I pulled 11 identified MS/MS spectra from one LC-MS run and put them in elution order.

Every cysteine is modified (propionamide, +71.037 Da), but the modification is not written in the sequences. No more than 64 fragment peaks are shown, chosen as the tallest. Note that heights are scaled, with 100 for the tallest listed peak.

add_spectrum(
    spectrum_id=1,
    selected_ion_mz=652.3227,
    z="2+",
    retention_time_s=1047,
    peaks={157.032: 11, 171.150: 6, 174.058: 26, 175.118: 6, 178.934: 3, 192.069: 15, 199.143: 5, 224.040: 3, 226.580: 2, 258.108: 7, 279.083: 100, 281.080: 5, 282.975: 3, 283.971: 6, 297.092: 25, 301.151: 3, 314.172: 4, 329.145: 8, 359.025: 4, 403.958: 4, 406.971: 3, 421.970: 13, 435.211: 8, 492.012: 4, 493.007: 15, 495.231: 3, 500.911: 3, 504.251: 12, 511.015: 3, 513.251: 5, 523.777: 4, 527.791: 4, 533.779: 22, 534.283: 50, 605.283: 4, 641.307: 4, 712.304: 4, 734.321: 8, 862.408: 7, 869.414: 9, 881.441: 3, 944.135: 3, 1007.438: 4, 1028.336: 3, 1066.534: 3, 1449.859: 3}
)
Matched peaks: 175.118 y_1, 258.108 b_3, 301.151 a_4, 329.145 b_4, 523.777 y_8²⁺, 605.283 y_4, 734.321 y_5, 862.408 y_6
Top candidate: AADALKEQQCR
Confidence: probable, 90%
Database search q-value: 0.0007; Protein's organism: Mus musculus; Stretches of unproven order: A1-D3, Q8-C10

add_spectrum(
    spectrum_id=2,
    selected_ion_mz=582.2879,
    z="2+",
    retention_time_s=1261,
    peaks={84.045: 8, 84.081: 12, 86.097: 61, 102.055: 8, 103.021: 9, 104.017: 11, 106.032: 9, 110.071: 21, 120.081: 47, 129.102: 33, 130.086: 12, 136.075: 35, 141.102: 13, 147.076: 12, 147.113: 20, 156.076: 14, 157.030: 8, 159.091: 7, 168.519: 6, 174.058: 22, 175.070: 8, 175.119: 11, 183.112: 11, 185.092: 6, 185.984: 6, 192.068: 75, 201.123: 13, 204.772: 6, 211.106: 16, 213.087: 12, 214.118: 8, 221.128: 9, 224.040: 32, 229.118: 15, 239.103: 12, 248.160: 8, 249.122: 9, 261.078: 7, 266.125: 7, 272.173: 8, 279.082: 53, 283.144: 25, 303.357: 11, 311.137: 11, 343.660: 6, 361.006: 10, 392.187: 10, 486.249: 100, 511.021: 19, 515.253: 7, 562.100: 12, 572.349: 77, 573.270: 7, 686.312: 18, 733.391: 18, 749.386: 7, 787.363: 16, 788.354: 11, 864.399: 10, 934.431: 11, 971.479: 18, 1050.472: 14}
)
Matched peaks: 84.045 imm(E-H2O), 84.081 imm(K-NH3), 86.097 imm(L/I), 102.055 imm(E), 129.102 y_1-H2O, 130.086 y_1-NH3, 147.113 y_1, 159.091 imm(W), 248.160 y_2, 272.173 a_2, 749.386 y_6, 787.363 b_6, 864.399 y_7, 1050.472 y_8
Top candidate: IWDTDRETK
Confidence: probable, 90%
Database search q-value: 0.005; Protein's organism: Mus musculus; Stretches of unproven order: T4-R6

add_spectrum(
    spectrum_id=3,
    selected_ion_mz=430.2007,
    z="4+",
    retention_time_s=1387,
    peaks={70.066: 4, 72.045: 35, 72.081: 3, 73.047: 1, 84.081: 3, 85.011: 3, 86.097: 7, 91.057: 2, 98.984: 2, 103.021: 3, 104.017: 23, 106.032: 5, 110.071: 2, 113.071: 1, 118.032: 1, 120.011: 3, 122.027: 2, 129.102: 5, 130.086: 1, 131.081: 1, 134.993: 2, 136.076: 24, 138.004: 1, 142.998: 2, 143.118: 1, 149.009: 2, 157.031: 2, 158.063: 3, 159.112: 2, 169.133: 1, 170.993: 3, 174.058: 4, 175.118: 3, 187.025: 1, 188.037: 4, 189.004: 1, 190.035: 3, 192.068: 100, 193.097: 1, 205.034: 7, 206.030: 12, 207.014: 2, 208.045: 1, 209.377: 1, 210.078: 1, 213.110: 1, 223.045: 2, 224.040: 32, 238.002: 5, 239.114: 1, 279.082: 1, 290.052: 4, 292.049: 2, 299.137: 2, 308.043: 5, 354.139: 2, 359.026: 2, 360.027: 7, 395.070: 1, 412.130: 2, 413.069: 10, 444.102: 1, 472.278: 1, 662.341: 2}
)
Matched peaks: 72.081 imm(V), 84.081 imm(K-NH3), 110.071 imm(H), 136.076 imm(Y), 175.118 y_1, 239.114 b_2, 354.139 b_3, 662.341 y_5
Top candidate: THDVGGYYYEKTER
Confidence: probable, 85%
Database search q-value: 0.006; Protein's organism: Mus musculus; Stretches of unproven order: T1-H2, V4-Y9, E10-E13

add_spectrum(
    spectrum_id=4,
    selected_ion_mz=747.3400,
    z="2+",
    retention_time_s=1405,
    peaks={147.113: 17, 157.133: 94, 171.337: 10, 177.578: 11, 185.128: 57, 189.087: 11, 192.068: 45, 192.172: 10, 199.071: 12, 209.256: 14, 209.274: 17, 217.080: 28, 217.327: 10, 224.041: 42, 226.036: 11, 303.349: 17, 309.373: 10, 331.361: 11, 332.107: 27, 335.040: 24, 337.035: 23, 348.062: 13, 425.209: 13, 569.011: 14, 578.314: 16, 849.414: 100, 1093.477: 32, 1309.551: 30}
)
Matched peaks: 147.113 y_1, 157.133 a_2, 185.128 b_2, 189.087 int. SE-CO, 199.071 int. SE-H2O, 217.080 int. SE, 332.107 int. SED, 425.209 y_8²⁺, 578.314 y_6, 849.414 y_8, 1093.477 y_10, 1309.551 y_12
Top candidate: ALSEDEPCSSSAVK
Confidence: probable, 90%
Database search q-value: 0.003; Protein's organism: Mus musculus; Stretches of unproven order: A1-L2, S3-E4, D5-E6, P7-C8, S9-V13

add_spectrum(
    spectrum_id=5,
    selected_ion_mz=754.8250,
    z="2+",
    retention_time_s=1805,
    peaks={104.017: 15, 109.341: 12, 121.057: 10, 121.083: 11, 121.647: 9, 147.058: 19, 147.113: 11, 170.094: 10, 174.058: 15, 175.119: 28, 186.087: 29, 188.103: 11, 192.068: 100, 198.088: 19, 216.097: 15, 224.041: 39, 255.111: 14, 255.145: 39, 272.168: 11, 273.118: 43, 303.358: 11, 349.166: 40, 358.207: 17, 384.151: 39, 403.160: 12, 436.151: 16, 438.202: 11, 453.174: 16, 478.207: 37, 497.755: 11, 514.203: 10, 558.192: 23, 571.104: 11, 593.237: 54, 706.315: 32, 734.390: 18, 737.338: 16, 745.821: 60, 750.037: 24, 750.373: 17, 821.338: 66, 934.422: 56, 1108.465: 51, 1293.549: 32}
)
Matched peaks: 175.119 y_1, 186.087 int. GQ, 188.103 a_2, 198.088 b_2-H2O, 216.097 b_2, 255.111 b_3-H2O, 273.118 b_3, 349.166 y_2, 384.151 b_4-NH3, 403.160 int. CLD, 478.207 y_3, 558.192 b_5-NH3, 593.237 y_4, 706.315 y_5, 745.821 p-H2O²⁺, 821.338 y_6, 934.422 y_7, 1108.465 y_8, 1293.549 y_10
Top candidate: QSGQCLDIDECR
Confidence: confident, 99%
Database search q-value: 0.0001; Protein's organism: Mus musculus; Stretches of unproven order: Q1-S2

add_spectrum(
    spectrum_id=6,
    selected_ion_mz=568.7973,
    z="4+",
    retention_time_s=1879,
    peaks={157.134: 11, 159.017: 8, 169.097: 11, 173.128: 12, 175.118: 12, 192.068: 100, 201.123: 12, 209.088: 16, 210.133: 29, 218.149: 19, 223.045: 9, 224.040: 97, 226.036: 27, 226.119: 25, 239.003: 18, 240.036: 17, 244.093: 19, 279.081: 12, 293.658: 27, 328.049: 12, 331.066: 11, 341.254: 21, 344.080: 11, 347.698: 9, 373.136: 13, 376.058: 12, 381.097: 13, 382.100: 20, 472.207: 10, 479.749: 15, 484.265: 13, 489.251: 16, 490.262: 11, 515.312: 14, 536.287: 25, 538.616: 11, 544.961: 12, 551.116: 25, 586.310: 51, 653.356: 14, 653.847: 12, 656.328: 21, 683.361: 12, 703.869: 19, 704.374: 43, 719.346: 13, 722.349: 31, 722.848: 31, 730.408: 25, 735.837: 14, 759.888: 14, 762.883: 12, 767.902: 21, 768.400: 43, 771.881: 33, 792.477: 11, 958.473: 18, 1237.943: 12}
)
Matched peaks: 201.123 y_2-NH3, 218.149 y_2, 341.254 b_3, 373.136 int. DQE, 479.749 y_8²⁺, 515.312 b_5, 536.287 y_9²⁺, 656.328 y_11-NH3²⁺, 722.349 y_12²⁺, 722.848 y_12²⁺ M+1, 730.408 b_7, 759.888 b_14²⁺, 762.883 y_13-H2O²⁺, 771.881 y_13²⁺, 958.473 y_8
Top candidate: KVISSSQVDQEIGFNRHEAK
Confidence: probable, 90%
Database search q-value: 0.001; Protein's organism: Mus musculus; Stretches of unproven order: K1-I3, S6-Q7, D9-E11, G13-F14, N15-E18, A19-K20

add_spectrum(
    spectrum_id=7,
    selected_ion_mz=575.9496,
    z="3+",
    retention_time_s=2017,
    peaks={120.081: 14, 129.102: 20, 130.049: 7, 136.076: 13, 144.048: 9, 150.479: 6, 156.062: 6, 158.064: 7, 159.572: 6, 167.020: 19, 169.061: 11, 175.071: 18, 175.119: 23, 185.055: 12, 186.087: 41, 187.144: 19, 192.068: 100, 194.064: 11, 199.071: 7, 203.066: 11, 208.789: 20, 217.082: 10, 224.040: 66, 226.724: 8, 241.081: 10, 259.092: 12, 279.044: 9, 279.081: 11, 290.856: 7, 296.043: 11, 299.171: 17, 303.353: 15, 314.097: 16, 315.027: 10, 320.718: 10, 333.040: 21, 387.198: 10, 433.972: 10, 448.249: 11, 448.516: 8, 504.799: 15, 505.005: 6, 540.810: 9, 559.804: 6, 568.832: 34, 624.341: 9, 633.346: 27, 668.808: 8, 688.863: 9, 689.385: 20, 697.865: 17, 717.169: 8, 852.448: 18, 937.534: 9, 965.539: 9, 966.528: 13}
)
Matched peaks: 175.071 a_2, 175.119 y_1, 185.055 b_2-H2O, 186.087 int. GAG, 203.066 b_2, 314.097 b_3-H2O, 320.718 y_5²⁺, 504.799 y_9²⁺, 568.832 y_11²⁺, 624.341 y_12-H2O²⁺, 633.346 y_12²⁺, 688.863 y_13-H2O²⁺, 697.865 y_13²⁺
Top candidate: DSEEEGAGPVDRLPVR
Confidence: probable, 90%
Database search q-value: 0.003; Protein's organism: Mus musculus; Stretches of unproven order: D1-S2, G6-A7, G8-D11, R12-V15

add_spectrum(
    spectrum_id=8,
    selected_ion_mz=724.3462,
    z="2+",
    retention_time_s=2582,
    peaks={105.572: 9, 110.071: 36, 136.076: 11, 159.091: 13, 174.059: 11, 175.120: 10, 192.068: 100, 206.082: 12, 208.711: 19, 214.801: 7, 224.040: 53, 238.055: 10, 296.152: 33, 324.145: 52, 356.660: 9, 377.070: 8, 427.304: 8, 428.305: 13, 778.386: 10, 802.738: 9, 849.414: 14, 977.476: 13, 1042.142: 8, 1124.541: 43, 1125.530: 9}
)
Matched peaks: 110.071 imm(H), 159.091 imm(W), 175.120 y_1, 296.152 a_2, 324.145 b_2, 778.386 y_8, 849.414 y_9, 977.476 y_10, 1124.541 y_11
Top candidate: HWFQAGFSPSGAR
Confidence: probable, 90%
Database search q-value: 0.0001; Protein's organism: Mus musculus; Stretches of unproven order: H1-W2, G6-A12

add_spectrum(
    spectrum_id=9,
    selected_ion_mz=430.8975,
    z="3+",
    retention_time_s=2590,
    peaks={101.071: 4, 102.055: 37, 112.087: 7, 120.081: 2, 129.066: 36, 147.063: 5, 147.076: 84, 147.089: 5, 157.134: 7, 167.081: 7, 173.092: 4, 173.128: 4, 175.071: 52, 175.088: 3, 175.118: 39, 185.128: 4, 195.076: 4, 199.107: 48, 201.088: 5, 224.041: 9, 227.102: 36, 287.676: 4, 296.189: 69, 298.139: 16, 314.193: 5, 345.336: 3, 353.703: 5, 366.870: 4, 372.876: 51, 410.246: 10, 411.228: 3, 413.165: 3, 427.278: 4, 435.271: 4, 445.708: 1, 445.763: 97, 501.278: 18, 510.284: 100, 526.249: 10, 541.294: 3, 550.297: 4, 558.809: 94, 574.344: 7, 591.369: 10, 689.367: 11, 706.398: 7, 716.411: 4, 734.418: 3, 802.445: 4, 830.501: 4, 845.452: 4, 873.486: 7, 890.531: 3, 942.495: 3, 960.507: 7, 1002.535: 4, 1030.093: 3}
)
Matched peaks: 102.055 imm(E), 112.087 imm(R-NH3), 120.081 imm(F), 147.076 a_2, 157.134 int. AL-CO, 173.092 int. EA-CO, 175.071 b_2, 175.118 y_1, 185.128 int. AL, 199.107 int. PE-CO, 201.088 int. EA, 227.102 int. PE, 287.676 y_4-NH3²⁺, 296.189 y_4²⁺, 298.139 int. PEA, 314.193 y_2-NH3, 353.703 y_5²⁺, 372.876 y_9³⁺, 410.246 y_6²⁺, 427.278 y_3-NH3, 445.763 y_7²⁺, 501.278 y_8-H2O²⁺, 510.284 y_8²⁺, 526.249 int. PEALD, 550.297 y_9-NH3²⁺, 558.809 y_9²⁺, 574.344 y_4-NH3, 591.369 y_4, 689.367 y_5-NH3, 706.398 y_5, 873.486 y_7-NH3, 1002.535 y_8-NH3
Top candidate: SSPEALDFIRR
Confidence: confident, 99%
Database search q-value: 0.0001; Protein's organism: Mus musculus; Stretches of unproven order: F8-R10

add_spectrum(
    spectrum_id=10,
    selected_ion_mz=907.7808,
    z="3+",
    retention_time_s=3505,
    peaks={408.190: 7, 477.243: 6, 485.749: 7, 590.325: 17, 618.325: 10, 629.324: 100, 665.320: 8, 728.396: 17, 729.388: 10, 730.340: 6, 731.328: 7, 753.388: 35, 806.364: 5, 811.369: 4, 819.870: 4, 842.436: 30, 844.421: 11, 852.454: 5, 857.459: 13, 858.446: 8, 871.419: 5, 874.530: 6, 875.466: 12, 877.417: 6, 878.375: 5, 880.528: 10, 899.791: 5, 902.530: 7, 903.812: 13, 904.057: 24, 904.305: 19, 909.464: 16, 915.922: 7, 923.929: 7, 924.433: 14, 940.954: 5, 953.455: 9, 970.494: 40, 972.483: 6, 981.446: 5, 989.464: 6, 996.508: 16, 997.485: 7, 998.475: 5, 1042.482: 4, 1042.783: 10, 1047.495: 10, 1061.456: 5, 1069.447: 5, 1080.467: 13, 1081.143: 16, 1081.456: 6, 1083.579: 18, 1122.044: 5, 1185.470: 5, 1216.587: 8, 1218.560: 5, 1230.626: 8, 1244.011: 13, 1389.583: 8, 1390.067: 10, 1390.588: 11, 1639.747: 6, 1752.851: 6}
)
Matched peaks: 408.190 int. PYF, 477.243 y_8-NH3²⁺, 485.749 y_8²⁺, 618.325 int. PYFPI, 629.324 y_5, 665.320 b_5, 728.396 y_6, 753.388 y_12²⁺, 811.369 b_13-NH3²⁺, 819.870 b_13²⁺, 842.436 y_7, 857.459 b_7-H2O, 858.446 b_7-NH3, 875.466 b_7, 923.929 y_15²⁺, 924.433 y_15²⁺ M+1, 953.455 y_8-NH3, 970.494 y_8, 997.485 b_16²⁺, 1083.579 y_9, 1216.587 b_10, 1230.626 y_10
Top candidate: EKPYFPIPEDCTFIQNVPLEDR
Confidence: probable, 90%
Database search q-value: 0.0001; Protein's organism: Mus musculus; Stretches of unproven order: E1-F5, P6-I7, P8-D10, C11-T12, P18-R22

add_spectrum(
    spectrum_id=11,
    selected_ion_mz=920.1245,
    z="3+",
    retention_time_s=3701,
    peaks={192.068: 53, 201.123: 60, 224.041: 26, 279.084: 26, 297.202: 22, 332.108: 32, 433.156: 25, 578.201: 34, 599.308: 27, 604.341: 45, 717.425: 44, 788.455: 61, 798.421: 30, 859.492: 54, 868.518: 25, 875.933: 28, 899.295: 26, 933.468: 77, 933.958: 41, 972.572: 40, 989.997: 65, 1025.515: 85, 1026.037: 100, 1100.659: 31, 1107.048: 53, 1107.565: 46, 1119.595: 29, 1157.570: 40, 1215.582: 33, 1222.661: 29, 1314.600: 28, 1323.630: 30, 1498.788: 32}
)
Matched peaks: 201.123 b_2, 332.108 int. SED, 604.341 y_6, 717.425 y_7, 788.455 y_8, 859.492 y_9, 875.933 y_17²⁺, 933.468 y_18²⁺, 972.572 y_10, 989.997 y_19²⁺, 1025.515 y_20²⁺, 1100.659 y_11, 1107.048 y_21²⁺, 1157.570 y_22²⁺, 1314.600 y_25-NH3²⁺
Top candidate: ISEDTYALDSESSMEKLAALSASLAR
Confidence: probable, 90%
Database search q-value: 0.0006; Protein's organism: Mus musculus; Stretches of unproven order: I1-S2, E3-D4, S10-E15, S21-R26

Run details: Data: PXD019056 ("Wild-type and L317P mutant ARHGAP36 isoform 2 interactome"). Biological source: Mus musculus. Sample details: strain: NIH-3T3; material: fibroblast cells; treatment: retroviral transduction of ARHGAP36-LAP; time: 24 hours after transduction; medium: DMEM with 10% calf serum; extract: LAP tandem affinity purification (anti-GFP and S-protein beads), on-bead digest. Digestion protease: trypsin.